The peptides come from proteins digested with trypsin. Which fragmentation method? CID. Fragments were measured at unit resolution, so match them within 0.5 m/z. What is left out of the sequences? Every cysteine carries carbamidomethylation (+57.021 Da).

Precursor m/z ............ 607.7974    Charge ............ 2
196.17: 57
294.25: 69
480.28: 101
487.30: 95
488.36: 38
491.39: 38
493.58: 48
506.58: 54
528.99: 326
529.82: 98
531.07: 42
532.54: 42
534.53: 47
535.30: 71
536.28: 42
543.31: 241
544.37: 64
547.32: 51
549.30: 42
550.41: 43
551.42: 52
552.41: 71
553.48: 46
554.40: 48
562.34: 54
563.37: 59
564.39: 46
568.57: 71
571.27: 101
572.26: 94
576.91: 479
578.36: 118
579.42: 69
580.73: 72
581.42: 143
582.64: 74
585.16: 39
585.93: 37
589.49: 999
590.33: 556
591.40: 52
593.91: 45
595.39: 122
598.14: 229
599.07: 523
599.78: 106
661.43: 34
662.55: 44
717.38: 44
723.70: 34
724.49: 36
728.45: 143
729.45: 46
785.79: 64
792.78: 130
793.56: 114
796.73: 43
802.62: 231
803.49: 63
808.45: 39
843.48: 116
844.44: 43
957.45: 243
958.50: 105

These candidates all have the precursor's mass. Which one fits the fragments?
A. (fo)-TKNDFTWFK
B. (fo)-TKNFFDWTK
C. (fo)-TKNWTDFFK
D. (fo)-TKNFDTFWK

A
Counting the matched b and y ions gives 9 for A, 5 for B, 5 for C and 6 for D.

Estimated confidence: 85%
Peak assignments:
m/z 599.07: prec-18(2+)
m/z 957.45: y7
m/z 543.31: y8(2+)
m/z 728.45: y5
m/z 581.42: y4
m/z 843.48: y6
m/z 958.50: y7+i
m/z 480.28: y3
m/z 487.30: b4
m/z 294.25: y2
m/z 563.37: y4-18
m/z 729.45: y5+i
m/z 717.38: b6-18
m/z 844.44: y6+i
m/z 488.36: b4+i